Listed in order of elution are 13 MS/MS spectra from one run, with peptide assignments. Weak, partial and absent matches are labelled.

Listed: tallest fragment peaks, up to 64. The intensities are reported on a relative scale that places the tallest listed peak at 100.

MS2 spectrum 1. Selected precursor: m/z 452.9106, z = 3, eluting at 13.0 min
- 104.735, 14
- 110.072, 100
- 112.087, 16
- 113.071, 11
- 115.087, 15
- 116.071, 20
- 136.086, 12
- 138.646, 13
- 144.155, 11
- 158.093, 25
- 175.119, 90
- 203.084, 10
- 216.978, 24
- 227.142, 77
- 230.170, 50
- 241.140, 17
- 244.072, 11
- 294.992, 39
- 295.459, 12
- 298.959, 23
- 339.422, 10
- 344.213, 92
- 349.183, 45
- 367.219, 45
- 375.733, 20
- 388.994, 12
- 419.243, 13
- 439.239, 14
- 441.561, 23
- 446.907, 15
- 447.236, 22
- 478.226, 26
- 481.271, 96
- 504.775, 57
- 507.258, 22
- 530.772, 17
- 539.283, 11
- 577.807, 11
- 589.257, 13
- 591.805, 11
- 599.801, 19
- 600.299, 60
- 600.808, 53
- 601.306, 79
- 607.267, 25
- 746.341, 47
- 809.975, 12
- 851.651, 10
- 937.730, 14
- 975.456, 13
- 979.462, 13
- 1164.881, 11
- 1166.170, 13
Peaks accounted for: 175.119 y1, 349.183 y3, 478.226 y4, 607.267 y5, 507.258 y8++, 344.213 b1, 481.271 b2, 241.140 b2++, 375.733 b4++, 504.775 b6++, 591.805 b8++, 158.093 y1-NH3, 589.257 y5-H2O, 746.341 y6-NH3, 367.219 b4-NH3++, 539.283 b7-H2O++, 446.907 parent-H2O+++, 447.236 parent-NH3+++, 110.072 Imm-H, 112.087 Imm-R-NH3, 230.170 cleaved tag
Candidate peptides:
1. [TMT6plex]-NHLREESSR (almost certain)
Modified residues: a TMT 6/10/11-plex tag on the N-terminus
Formula: C52[13C]4H94N19[15N]O19
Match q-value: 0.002

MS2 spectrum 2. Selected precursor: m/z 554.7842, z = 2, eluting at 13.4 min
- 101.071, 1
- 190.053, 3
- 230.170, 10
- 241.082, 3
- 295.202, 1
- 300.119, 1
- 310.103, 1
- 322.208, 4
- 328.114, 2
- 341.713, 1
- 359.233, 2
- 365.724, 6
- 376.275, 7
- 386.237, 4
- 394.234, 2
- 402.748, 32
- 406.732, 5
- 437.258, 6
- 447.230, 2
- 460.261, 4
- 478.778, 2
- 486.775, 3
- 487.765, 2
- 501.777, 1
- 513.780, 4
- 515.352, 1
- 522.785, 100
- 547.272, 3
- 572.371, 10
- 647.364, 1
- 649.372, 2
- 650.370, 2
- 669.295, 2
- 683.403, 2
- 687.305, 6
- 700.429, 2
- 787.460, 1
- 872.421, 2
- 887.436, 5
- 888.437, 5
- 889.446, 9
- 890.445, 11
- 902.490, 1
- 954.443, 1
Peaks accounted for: 376.275 y1, 359.233 y4++, 402.748 y5++, 460.261 y6++, 190.053 b1, 515.352 y2-NH3, 572.371 y3-NH3, 700.429 y4-NH3, 787.460 y5-NH3, 394.234 y5-NH3++, 902.490 y6-NH3, 241.082 b2-CH4SO, 328.114 b3-CH4SO, 669.295 b6-CH4SO, 522.785 parent-CH4SO++, 101.071 Imm-Q, 230.170 cleaved tag
Candidate peptides:
1. [Acetyl]-M[Oxidation]DSQGRK[TMT6plex] (almost certain)
Modified residues: acetylation on the N-terminus, oxidation on M1 and a TMT 6/10/11-plex tag on K7
Formula: C41[13C]4H78N13[15N]O16S
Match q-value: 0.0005
Protein: Actin-related protein 2 (Actr2, Q5M7U6)
Location: 1-7

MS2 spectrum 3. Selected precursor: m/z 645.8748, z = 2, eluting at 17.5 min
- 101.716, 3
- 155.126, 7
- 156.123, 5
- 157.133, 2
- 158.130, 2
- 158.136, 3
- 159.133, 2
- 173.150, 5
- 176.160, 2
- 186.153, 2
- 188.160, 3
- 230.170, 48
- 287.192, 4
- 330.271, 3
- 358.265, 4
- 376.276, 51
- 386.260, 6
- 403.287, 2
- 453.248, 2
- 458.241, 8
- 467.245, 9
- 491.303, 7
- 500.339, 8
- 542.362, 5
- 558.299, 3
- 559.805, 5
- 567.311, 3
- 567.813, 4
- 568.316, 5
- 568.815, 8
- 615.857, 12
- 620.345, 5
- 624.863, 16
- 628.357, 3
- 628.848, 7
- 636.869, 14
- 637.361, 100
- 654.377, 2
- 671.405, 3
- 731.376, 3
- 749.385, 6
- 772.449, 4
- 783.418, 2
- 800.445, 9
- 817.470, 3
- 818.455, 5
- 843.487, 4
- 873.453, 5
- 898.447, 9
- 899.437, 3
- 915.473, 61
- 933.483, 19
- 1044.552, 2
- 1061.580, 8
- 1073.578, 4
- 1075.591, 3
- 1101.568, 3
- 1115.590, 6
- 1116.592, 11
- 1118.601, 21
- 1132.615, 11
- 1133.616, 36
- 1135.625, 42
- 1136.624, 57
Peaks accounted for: 376.276 y1, 491.303 y2, 620.345 y3, 749.385 y4, 453.248 y5++, 287.192 b1, 386.260 b2, 542.362 b3, 671.405 b4, 800.445 b5, 915.473 b6, 458.241 b6++, 731.376 y4-H2O, 654.377 b4-NH3, 783.418 b5-NH3, 898.447 b6-NH3, 358.265 a2, 772.449 a5, 636.869 parent-H2O++, 637.361 parent-NH3++, 230.170 cleaved tag
Candidate peptides:
1. [TMT6plex]-GVREEDK[TMT6plex] (almost certain)
Modified residues: a TMT 6/10/11-plex tag on the N-terminus and a TMT 6/10/11-plex tag on K7
Formula: C49[13C]8H97N13[15N]2O18
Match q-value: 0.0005
Protein: Myosin light chain kinase, smooth muscle (Mylk, D3ZFU9)
Location: 104-110

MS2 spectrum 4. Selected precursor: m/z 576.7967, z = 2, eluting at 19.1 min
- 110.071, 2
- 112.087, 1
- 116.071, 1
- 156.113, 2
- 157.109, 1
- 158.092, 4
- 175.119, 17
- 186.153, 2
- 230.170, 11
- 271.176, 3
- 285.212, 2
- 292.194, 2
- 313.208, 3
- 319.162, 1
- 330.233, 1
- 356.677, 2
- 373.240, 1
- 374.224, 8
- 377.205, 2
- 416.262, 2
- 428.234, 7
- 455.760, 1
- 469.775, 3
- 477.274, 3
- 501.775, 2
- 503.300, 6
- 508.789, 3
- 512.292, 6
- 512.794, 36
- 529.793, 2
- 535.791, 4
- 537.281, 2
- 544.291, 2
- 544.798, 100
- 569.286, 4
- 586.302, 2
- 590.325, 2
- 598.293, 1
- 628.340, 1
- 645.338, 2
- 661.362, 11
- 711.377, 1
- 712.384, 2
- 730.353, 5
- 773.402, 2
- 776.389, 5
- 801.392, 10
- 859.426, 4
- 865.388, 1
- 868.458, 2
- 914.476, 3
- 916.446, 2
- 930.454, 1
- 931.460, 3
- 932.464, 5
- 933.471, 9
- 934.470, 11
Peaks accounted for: 175.119 y1, 416.262 y4, 590.325 y6, 661.362 y7, 776.389 y8, 377.205 b1, 865.388 b7, 157.109 y1-H2O, 158.092 y1-NH3, 271.176 y2-NH3, 428.234 b2-CH4SO, 586.302 b4-CH4SO, 730.353 b6-CH4SO, 801.392 b7-CH4SO, 914.476 b8-CH4SO, 544.798 parent-CH4SO++, 112.087 Imm-R-NH3, 230.170 cleaved tag
Candidate peptides:
1. [TMT6plex]-M[Oxidation]DASSGALR (almost certain)
Modified residues: a TMT 6/10/11-plex tag on the N-terminus and oxidation on M1
Formula: C43[13C]4H82N13[15N]O17S
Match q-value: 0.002

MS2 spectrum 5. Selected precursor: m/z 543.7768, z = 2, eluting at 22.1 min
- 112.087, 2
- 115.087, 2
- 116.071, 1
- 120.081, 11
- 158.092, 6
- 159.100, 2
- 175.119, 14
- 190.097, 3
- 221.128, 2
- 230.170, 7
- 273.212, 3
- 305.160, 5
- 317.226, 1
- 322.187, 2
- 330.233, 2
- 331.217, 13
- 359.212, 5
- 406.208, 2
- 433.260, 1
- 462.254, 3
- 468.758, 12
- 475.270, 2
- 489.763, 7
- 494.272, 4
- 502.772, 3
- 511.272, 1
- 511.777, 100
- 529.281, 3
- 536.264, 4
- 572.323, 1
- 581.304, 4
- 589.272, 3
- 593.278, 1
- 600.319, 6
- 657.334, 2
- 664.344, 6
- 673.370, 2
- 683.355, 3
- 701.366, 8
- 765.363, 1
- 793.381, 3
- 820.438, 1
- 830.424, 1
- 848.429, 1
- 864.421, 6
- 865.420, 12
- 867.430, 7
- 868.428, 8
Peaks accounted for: 175.119 y1, 322.187 y2, 494.272 y4, 581.304 y5, 359.212 b1, 593.278 b3, 765.363 b5, 158.092 y1-NH3, 305.160 y2-NH3, 406.208 y3-NH3, 664.344 y6-CH4SO, 529.281 b3-CH4SO, 600.319 b4-CH4SO, 701.366 b5-CH4SO, 848.429 b6-CH4SO, 331.217 a1, 511.777 parent-CH4SO++, 112.087 Imm-R-NH3, 120.081 Imm-F, 230.170 cleaved tag
Candidate peptides:
1. [TMT6plex]-EM[Oxidation]SATFR (almost certain)
Modified residues: a TMT 6/10/11-plex tag on the N-terminus and oxidation on M2
Formula: C43[13C]4H76N11[15N]O15S
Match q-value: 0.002
Protein: Lysophosphatidic acid receptor 1 (Lpar1, P61794)
Location: 317-323

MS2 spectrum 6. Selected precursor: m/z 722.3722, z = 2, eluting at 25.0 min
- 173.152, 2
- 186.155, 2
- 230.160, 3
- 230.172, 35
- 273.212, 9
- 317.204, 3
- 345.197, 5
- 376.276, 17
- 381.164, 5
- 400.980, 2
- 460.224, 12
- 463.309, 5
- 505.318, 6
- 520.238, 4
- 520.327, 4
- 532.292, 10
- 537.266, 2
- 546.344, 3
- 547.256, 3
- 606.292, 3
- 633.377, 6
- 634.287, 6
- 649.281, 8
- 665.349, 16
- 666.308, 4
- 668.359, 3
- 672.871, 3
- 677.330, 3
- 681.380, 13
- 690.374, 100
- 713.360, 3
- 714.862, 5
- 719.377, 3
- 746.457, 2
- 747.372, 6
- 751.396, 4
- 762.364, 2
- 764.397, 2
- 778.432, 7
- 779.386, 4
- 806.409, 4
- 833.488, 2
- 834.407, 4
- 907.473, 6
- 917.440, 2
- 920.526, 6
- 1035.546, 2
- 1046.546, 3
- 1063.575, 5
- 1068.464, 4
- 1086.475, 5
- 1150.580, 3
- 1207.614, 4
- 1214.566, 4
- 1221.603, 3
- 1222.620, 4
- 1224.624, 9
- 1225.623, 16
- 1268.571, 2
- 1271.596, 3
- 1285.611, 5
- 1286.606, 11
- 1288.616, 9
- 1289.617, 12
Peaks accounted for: 376.276 y1, 463.309 y2, 345.197 b1, 460.224 b2, 547.256 b3, 634.287 b4, 747.372 b5, 834.407 b6, 1068.464 b8, 546.344 y3-CH4SO, 633.377 y4-CH4SO, 746.457 y5-CH4SO, 833.488 y6-CH4SO, 920.526 y7-CH4SO, 1035.546 y8-CH4SO, 917.440 b7-CH4SO, 317.204 a1, 606.292 a4, 719.377 a5, 806.409 a6, 690.374 parent-CH4SO++, 230.172 cleaved tag
Candidate peptides:
1. [TMT6plex]-DDSSLSM[Oxidation]SK[TMT6plex] (highly likely)
Modified residues: a TMT 6/10/11-plex tag on the N-terminus, oxidation on M7 and a TMT 6/10/11-plex tag on K9
Formula: C53[13C]8H104N12[15N]2O23S
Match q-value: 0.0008

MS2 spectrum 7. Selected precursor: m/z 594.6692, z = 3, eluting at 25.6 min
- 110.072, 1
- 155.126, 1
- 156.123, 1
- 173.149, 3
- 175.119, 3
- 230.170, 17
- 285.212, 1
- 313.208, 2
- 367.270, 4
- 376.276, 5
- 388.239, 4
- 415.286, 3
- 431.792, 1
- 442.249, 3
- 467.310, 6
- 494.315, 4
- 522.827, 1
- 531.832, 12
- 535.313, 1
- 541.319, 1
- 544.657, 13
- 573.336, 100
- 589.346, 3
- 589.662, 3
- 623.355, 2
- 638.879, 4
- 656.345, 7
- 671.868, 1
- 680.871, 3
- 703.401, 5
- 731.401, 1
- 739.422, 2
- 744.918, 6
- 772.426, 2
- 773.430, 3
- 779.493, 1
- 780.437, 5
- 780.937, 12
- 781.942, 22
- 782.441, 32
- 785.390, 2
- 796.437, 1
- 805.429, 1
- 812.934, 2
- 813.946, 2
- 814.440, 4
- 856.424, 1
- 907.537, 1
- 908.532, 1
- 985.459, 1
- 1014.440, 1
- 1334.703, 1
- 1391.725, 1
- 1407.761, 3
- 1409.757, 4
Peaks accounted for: 376.276 y1, 367.270 y2++, 431.792 y3++, 467.310 y4++, 531.832 y5++, 589.346 y6++, 638.879 y7++, 703.401 y8++, 522.827 y5-H2O++, 442.249 b2-CH4SO, 541.319 b3-CH4SO, 656.345 b4-CH4SO, 785.390 b5-CH4SO, 856.424 b6-CH4SO, 573.336 parent-CH4SO+++, 230.170 cleaved tag
Candidate peptides:
1. [TMT6plex]-M[Oxidation]EVDEAEK[TMT6plex]K[TMT6plex] (highly likely)
Modified residues: a TMT 6/10/11-plex tag on the N-terminus, oxidation on M1, a TMT 6/10/11-plex tag on K8 and a TMT 6/10/11-plex tag on K9
Formula: C68[13C]12H135N14[15N]3O25S
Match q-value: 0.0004
Protein: 26S proteasome non-ATPase regulatory subunit 1 (Psmd1, O88761)
Location: 854-862

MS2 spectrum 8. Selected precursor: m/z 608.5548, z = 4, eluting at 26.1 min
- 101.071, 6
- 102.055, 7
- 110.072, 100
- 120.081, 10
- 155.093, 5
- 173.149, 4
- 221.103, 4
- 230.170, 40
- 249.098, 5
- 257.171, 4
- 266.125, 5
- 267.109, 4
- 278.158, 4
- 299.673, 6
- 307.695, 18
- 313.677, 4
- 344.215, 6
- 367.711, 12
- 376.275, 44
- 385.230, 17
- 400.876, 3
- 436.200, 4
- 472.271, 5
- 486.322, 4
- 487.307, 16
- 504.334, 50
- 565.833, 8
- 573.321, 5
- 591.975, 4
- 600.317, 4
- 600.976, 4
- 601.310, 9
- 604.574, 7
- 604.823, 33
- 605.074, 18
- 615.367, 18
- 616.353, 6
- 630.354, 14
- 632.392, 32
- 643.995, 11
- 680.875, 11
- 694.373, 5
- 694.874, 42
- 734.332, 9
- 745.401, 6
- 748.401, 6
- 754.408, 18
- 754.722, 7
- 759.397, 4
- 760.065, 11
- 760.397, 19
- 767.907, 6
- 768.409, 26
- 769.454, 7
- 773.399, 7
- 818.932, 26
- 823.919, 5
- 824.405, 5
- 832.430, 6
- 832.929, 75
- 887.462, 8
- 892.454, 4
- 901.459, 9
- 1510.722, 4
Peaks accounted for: 376.275 y1, 257.171 y2++, 734.332 b5, 436.200 b6++, 102.055 Imm-E, 110.072 Imm-H, 230.170 cleaved tag
Candidate peptides:
1. [TMT6plex]-ADGTC[Carbamidomethyl]HVTTASLDGESSHK[TMT6plex] (about even)

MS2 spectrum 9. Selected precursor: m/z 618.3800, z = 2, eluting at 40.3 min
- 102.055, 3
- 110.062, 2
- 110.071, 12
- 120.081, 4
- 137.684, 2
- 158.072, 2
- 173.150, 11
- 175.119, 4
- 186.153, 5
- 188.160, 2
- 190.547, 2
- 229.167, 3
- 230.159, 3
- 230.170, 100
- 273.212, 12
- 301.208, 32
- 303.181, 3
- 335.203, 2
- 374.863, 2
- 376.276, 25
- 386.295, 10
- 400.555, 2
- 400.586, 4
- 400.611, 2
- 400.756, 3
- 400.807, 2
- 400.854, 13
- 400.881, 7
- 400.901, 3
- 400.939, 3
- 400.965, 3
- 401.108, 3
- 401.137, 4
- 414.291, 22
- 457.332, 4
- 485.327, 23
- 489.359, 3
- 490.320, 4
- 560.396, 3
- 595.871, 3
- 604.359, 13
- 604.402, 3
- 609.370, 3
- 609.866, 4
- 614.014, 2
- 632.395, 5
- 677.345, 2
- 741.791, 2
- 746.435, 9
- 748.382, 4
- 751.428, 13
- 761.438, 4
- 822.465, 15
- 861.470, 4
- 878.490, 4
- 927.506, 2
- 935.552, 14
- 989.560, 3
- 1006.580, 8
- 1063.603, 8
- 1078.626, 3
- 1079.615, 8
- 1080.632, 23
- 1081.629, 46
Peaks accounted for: 376.276 y1, 490.320 y2, 604.359 y3, 751.428 y4, 822.465 y5, 935.552 y6, 301.208 b1, 414.291 b2, 485.327 b3, 632.395 b4, 746.435 b5, 273.212 a1, 386.295 a2, 457.332 a3, 604.402 a4, 609.370 parent-H2O++, 609.866 parent-NH3++, 120.081 Imm-F, 230.170 cleaved tag
Candidate peptides:
1. [TMT6plex]-ALAFNNK[TMT6plex] (almost certain)
Modified residues: a TMT 6/10/11-plex tag on the N-terminus and a TMT 6/10/11-plex tag on K7
Formula: C51[13C]8H96N12[15N]2O14
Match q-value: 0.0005
Protein: DDB1- and CUL4-associated factor 12 (Dcaf12, M0RC41)
Location: 257-263

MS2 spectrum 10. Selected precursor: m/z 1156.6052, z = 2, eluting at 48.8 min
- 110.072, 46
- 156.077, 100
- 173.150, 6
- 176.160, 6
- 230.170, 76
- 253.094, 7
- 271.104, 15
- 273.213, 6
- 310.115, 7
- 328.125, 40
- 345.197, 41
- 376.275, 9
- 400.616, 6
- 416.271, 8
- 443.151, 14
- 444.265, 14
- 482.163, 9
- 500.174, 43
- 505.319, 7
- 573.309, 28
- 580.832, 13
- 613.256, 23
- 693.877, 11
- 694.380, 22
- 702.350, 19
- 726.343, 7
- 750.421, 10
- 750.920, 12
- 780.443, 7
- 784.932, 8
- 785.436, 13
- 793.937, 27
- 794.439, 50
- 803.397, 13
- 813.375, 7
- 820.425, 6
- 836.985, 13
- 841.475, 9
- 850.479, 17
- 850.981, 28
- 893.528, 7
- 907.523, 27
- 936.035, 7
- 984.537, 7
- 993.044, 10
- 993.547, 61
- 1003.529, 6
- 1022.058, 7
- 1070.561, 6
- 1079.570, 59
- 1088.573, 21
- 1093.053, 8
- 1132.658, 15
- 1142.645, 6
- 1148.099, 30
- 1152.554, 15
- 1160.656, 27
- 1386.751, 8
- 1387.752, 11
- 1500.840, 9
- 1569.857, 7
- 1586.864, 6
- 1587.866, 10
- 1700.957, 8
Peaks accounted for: 156.077 y1, 271.104 y2, 328.125 y3, 443.151 y4, 500.174 y5, 613.256 y6, 726.343 y7, 813.375 y8, 1152.554 y11, 345.197 b1, 444.265 b2, 573.309 b3, 702.350 b4, 803.397 b5, 1160.656 b6, 1386.751 b8, 693.877 b8++, 750.421 b9++, 1586.864 b10, 793.937 b10++, 850.479 b11++, 993.044 b14++, 253.094 y2-H2O, 310.115 y3-H2O, 482.163 y5-H2O, 1142.645 b6-H2O, 784.932 b10-H2O++, 841.475 b11-H2O++, 984.537 b14-NH3++, 1070.561 b16-NH3++, 416.271 a2, 1132.658 a6, 1148.099 parent-NH3++, 110.072 Imm-H, 230.170 cleaved tag, 750.920 b9++ 13C, 785.436 b10-H2O++ 13C, 794.439 b10++ 13C, 850.981 b11++ 13C, 1387.752 b8 13C, 1587.866 b10 13C
Candidate peptides:
1. [TMT6plex]-DVEETK[TMT6plex]PELSLLGDGDH (almost certain)
Modified residues: a TMT 6/10/11-plex tag on the N-terminus and a TMT 6/10/11-plex tag on K6
Formula: C94[13C]8H164N22[15N]2O36
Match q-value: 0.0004
Protein: Isoamyl acetate-hydrolyzing esterase 1 homolog (Iah1, Q711G3)
Location: 233-249

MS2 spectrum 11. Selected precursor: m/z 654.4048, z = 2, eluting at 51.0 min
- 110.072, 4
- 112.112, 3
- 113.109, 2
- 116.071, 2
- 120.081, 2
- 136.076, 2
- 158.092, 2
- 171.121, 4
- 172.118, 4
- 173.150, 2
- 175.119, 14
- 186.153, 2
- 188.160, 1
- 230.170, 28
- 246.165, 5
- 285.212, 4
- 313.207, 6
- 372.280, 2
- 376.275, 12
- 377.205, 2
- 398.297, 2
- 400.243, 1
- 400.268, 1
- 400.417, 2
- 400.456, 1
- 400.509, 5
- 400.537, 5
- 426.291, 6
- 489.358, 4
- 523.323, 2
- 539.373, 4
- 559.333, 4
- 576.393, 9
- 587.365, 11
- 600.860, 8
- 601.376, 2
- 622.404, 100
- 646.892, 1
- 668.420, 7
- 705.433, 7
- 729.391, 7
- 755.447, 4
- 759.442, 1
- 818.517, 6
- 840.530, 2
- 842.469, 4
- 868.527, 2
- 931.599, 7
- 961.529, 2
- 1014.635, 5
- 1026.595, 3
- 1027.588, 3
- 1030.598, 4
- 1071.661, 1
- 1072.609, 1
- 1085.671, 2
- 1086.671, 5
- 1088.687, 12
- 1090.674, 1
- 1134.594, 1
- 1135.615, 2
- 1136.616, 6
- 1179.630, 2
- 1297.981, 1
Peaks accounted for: 376.275 y1, 489.358 y2, 576.393 y3, 705.433 y4, 818.517 y5, 931.599 y6, 377.205 b1, 426.291 b2-CH4SO, 539.373 b3-CH4SO, 668.420 b4-CH4SO, 755.447 b5-CH4SO, 868.527 b6-CH4SO, 622.404 parent-CH4SO++, 230.170 cleaved tag
Candidate peptides:
1. [TMT6plex]-M[Oxidation]LLESLK[TMT6plex] (highly likely)
Modified residues: a TMT 6/10/11-plex tag on the N-terminus, oxidation on M1 and a TMT 6/10/11-plex tag on K7
Formula: C53[13C]8H108N10[15N]2O16S
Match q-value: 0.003
Protein: F-box only protein 30 (Fbxo30, Q5XI67)
Location: 132-138

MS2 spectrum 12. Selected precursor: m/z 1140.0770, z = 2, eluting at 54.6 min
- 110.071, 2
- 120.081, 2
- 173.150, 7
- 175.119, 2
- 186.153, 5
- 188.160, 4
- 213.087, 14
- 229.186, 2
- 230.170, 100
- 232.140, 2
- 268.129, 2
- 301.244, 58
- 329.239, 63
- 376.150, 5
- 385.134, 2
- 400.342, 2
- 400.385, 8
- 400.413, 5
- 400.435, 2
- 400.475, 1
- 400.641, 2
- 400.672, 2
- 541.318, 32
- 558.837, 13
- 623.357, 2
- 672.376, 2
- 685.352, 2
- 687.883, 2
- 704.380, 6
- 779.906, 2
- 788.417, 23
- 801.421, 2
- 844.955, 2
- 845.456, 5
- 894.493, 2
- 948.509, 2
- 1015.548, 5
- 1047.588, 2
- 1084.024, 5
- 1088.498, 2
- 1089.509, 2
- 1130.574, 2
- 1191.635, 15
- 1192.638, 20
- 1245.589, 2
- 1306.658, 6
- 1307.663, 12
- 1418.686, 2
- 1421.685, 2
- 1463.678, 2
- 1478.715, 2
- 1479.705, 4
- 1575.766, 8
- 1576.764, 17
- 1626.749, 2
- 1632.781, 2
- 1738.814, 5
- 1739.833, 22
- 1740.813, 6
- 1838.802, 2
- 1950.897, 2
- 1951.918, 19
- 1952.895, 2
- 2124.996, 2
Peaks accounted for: 948.509 y8, 1047.588 y9, 1191.635 y11, 1306.658 y12, 1421.685 y13, 1575.766 y15, 1738.814 y16, 1950.897 y18, 329.239 b1, 541.318 b3, 704.380 b4, 801.421 b5, 1088.498 b8, 1478.715 b12, 685.352 y6-NH3, 301.244 a1, 376.150 internal-PDY, 385.134 internal-PGDD, 120.081 Imm-F, 230.170 cleaved tag, 1089.509 b8 13C, 1192.638 y11 13C
Candidate peptides:
1. [TMT6plex]-VPDYPGDDGSVFVRPSTEL (almost certain)
Modified residues: a TMT 6/10/11-plex tag on the N-terminus
Formula: C99[13C]4H156N23[15N]O34
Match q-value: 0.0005
Protein: Prostaglandin G/H synthase 1 (Ptgs1, Q63921)
Location: 584-602

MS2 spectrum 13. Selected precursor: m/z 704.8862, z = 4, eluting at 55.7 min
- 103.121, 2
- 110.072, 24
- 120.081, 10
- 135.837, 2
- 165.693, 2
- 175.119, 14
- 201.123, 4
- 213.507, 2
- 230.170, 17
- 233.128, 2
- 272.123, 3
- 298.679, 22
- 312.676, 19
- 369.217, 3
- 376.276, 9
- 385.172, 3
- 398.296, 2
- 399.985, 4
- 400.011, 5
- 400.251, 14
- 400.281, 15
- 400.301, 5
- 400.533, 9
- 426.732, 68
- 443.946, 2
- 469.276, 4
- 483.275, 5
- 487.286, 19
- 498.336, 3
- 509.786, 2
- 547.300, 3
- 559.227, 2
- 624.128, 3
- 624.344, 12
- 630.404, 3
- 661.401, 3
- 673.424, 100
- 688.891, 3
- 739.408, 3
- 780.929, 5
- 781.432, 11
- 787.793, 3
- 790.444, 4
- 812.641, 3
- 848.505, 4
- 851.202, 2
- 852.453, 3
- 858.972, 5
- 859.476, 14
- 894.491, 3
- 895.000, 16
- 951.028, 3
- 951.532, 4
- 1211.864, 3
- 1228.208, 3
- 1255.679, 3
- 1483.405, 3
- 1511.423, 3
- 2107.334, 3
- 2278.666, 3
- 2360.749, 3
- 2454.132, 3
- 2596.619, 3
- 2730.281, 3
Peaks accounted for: 175.119 y1, 661.401 y5, 790.444 y6, 688.891 y9++, 739.408 y10++, 487.286 b2, 624.344 b3, 312.676 b3++, 369.217 b4++, 852.453 b5, 426.732 b5++, 483.275 b6++, 547.300 b8++, 469.276 b2-H2O, 509.786 b7-H2O++, 110.072 Imm-H, 230.170 cleaved tag
Candidate peptides:
1. [TMT6plex]-WAHLDIAGVM[Oxidation]TNK[TMT6plex]DEIPYLR (almost certain)
Modified residues: a TMT 6/10/11-plex tag on the N-terminus, oxidation on M10 and a TMT 6/10/11-plex tag on K13
Formula: C122[13C]8H204N30[15N]2O35S
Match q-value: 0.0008
Protein: Cytosol aminopeptidase (Lap3, Q68FS4)
Location: 477-496

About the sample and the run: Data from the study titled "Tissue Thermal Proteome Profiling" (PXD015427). Sample origin: Rattus norvegicus. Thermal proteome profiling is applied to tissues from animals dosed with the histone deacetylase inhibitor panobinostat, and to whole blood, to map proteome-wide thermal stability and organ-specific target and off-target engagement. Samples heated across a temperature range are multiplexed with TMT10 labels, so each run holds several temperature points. The proteins were cleaved with trypsin. The mass spectrometer used was Q Exactive, with HCD as the fragmentation method.